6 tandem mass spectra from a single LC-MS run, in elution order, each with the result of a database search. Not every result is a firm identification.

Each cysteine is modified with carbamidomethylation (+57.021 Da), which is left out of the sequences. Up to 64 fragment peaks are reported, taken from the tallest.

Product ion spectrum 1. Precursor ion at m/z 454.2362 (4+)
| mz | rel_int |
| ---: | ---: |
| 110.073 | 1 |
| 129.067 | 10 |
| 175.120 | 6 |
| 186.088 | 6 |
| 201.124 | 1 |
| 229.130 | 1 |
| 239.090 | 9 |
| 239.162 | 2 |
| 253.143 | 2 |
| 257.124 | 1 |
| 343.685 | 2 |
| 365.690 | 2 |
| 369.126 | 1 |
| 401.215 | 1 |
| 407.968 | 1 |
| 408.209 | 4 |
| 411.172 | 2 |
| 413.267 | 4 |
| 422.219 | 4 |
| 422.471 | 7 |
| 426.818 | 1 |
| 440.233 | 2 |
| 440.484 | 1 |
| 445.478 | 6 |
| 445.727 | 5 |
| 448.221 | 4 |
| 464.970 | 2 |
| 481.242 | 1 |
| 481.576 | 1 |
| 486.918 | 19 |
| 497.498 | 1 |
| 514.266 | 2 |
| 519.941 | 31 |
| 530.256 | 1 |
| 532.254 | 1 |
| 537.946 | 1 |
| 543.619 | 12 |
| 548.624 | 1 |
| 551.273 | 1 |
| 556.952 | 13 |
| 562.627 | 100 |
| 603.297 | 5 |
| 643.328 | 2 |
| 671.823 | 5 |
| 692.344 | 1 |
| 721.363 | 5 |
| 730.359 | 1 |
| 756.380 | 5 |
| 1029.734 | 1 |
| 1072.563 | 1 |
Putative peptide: GAGAVVHHQRDREPER
How sure: very strong, 99%
Matched intensity: 74% | Observed mass: 1812.916 Da
Ions assigned:
110.073 H immonium
129.067 b2
175.120 y1
186.088 b3
229.130 a4
257.124 b4
343.685 y5^2
401.215 y3
407.968 y13^4
408.209 y9^3
422.219 y14^4
422.471 y14^4+i
486.918 y11^3
519.941 y12^3
530.256 y4
543.619 y13^3
562.627 y14^3
603.297 y9-17^2
671.823 y10-17^2
721.363 y11-17^2

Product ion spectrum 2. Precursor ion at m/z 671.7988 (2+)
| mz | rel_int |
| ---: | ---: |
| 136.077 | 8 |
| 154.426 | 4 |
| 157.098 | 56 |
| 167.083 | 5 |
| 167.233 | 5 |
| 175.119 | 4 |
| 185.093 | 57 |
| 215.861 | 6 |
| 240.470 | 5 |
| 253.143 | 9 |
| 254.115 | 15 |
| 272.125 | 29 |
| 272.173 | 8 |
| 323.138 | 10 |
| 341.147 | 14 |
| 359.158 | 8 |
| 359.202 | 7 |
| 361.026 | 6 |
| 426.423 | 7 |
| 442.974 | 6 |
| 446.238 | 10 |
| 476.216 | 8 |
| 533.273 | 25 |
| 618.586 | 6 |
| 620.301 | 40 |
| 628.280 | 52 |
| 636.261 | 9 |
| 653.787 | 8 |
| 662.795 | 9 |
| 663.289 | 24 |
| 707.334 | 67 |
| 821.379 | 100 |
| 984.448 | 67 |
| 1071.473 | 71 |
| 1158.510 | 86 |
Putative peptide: SPSSYNSSSSSPR
How sure: very strong, 99%
Matched intensity: 91% | Observed mass: 1341.583 Da
Ions assigned:
136.077 Y immonium
157.098 a2
167.083 b2-18
175.119 y1
185.093 b2
254.115 b3-18
272.125 b3
272.173 y2
341.147 b4-18
359.158 b4
359.202 y3
446.238 y4
533.273 y5
620.301 y6
628.280 y12^2
636.261 b6
662.795 precursor-18^2
663.289 precursor-17^2
707.334 y7
821.379 y8
984.448 y9
1071.473 y10
1158.510 y11

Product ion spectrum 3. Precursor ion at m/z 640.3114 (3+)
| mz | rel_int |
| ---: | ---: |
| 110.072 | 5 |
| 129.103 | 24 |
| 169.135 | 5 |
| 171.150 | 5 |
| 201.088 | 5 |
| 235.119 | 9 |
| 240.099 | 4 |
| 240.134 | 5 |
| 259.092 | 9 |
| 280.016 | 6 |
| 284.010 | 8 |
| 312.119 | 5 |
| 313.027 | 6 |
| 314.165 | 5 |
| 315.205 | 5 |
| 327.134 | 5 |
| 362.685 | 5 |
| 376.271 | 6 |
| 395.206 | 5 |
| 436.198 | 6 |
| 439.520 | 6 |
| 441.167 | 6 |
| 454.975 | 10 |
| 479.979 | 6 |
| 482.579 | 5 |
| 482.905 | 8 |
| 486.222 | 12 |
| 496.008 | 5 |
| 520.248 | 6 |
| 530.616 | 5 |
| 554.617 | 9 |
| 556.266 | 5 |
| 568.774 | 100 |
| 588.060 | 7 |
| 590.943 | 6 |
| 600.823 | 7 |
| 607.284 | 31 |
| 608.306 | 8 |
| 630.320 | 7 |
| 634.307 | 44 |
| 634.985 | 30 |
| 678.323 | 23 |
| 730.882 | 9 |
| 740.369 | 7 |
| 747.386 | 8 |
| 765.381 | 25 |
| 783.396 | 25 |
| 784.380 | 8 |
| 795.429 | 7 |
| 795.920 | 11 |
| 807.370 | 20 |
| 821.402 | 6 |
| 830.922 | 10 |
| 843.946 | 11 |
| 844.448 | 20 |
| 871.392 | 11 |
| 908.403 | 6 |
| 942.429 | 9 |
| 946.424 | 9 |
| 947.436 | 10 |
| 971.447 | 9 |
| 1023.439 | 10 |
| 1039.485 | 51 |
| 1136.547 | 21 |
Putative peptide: EEAEKPVPPASHRDEDL
How sure: strong, 90%
Matched intensity: 44% | Observed mass: 1917.912 Da
Ions assigned:
110.072 H immonium
201.088 int. EA
259.092 b2
312.119 b3-18
436.198 y7^2
441.167 b4-18
520.248 y9^2
568.774 y10^2
634.307 precursor-18^3
730.882 y13^2
765.381 b7-18
783.396 b7
830.922 y15^2
871.392 y7
942.429 y8
1039.485 y9
1136.547 y10

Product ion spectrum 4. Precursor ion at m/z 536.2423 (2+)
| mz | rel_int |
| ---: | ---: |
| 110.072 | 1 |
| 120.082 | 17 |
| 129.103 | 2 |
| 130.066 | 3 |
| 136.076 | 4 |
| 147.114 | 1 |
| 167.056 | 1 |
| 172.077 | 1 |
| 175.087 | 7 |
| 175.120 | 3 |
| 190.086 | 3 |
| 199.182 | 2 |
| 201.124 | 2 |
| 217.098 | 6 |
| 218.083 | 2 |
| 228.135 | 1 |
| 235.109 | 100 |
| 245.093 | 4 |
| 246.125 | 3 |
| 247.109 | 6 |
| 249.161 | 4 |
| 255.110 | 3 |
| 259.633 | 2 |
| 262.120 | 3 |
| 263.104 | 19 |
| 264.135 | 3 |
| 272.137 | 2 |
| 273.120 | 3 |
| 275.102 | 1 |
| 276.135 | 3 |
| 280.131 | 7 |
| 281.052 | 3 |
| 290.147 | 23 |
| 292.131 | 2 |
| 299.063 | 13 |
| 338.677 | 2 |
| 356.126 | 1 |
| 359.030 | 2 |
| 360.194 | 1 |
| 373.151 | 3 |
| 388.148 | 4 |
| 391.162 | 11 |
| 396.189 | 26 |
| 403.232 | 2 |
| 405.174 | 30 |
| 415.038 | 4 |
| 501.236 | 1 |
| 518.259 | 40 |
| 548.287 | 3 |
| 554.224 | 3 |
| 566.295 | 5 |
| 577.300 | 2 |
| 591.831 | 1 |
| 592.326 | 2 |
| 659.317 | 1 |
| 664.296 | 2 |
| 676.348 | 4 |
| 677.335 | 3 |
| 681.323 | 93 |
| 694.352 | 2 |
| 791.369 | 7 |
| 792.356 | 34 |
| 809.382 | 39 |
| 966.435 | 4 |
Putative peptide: DFQYIDRD
How sure: very strong, 99%
Matched intensity: 80% | Observed mass: 1070.470 Da
Ions assigned:
120.082 F immonium
136.076 Y immonium
235.109 a2
245.093 b2-18
259.633 y4^2
263.104 b2
264.135 int. QY-28
272.137 y2-18
273.120 y2-17
276.135 int. FQ
290.147 y2
292.131 int. QY
373.151 b3-18
388.148 y3-17
391.162 b3
396.189 y6-18^2
405.174 y3
501.236 y4-17
518.259 y4
548.287 int. YIDR
554.224 b4
664.296 y5-17
681.323 y5
791.369 y6-18
792.356 y6-17
809.382 y6

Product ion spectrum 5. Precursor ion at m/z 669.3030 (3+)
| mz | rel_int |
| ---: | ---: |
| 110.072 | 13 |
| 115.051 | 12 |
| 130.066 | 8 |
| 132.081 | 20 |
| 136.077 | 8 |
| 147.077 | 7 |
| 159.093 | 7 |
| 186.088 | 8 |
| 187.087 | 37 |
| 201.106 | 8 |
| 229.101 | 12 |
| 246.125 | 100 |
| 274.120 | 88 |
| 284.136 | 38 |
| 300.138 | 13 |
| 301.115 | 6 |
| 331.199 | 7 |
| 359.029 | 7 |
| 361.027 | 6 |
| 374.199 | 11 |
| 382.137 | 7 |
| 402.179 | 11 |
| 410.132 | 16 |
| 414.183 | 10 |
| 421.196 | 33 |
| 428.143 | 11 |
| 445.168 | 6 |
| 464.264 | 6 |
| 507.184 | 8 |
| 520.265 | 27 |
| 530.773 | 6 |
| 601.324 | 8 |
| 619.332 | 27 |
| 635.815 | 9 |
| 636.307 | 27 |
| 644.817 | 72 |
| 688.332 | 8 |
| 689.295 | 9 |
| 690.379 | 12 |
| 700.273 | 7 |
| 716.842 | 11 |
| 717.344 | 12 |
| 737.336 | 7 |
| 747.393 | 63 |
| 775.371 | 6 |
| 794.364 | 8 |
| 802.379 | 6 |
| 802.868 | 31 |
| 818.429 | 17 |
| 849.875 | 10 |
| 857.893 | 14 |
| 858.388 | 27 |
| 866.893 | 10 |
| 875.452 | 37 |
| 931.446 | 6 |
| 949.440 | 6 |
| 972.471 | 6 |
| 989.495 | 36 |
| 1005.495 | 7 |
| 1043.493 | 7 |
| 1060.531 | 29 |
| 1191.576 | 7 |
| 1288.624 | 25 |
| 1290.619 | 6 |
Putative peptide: SWQGDGSPMANGAGAVVHHQ
How sure: very strong, 99%
Matched intensity: 76% | Observed mass: 2004.887 Da
Ions assigned:
110.072 H immonium
147.077 y1
159.093 W immonium
186.088 int. QG
201.106 int. PM-28
229.101 int. PM
246.125 a2
274.120 b2
284.136 y2
300.138 int. PMA
301.115 int. QGD
374.199 y7^2
402.179 b3
414.183 int. PMAN
421.196 y3
520.265 y4
530.773 y11^2
619.332 y5
636.307 y13-17^2
644.817 y13^2
688.332 y14^2
700.273 b7-18
716.842 y15^2
717.344 y15^2+i
747.393 y7
802.868 y17^2
818.429 y8
857.893 y18-18^2
858.388 y18-17^2
866.893 y18^2
875.452 y9
972.471 y10-17
989.495 y10
1060.531 y11
1191.576 y12
1288.624 y13

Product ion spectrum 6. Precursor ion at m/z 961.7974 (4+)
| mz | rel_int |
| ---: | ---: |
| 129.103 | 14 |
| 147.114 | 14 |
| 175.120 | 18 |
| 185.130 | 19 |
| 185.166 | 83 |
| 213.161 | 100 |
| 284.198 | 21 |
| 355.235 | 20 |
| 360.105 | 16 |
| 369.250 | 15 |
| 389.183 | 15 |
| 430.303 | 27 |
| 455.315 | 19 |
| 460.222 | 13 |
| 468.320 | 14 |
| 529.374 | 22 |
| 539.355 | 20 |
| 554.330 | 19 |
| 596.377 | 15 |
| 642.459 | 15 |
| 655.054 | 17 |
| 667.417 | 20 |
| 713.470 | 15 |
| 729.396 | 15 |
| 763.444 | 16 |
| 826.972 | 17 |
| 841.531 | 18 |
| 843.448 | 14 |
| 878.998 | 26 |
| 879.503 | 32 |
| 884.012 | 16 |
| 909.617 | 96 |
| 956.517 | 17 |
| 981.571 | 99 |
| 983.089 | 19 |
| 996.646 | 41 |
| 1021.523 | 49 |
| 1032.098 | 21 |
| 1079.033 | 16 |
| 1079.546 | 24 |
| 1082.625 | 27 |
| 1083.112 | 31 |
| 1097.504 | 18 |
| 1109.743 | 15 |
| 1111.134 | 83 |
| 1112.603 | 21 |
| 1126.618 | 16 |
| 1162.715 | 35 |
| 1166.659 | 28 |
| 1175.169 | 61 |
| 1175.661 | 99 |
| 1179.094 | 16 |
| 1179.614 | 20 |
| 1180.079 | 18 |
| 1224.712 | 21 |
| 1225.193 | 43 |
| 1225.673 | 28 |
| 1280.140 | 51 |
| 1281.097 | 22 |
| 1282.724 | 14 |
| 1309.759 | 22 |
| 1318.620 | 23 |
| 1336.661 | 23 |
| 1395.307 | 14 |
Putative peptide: LAVALAGAPYQAVGLVQGTTPVLQGLNGAVFRPEVPLR picked at isotope +1
How sure: moderate, 65%
Other contenders: LAVALAGAPYQAVGLVQ(+0.98)GTTPVLQGLNGAVFRPEVPLR, very weak, 20%
Observed mass: 3843.160 Da (M+1 peak)
Ions assigned, assuming the first:
175.120 y1
185.130 b2
284.198 b3
355.235 b4
369.250 int. VGLV
389.183 int. PYQ
460.222 int. APYQ
468.320 b5
539.355 b6
596.377 b7
667.417 b8
826.972 y15^2
981.571 y18^2
1032.098 y19^2
1082.625 y20^2
1111.134 y21^2
1126.618 b12
1166.659 y10-17
1175.169 y22^2
1224.712 y23^2
1282.724 b14
1309.759 y25^2

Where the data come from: The sample analysed here came from Homo sapiens. Fragmentation: HCD.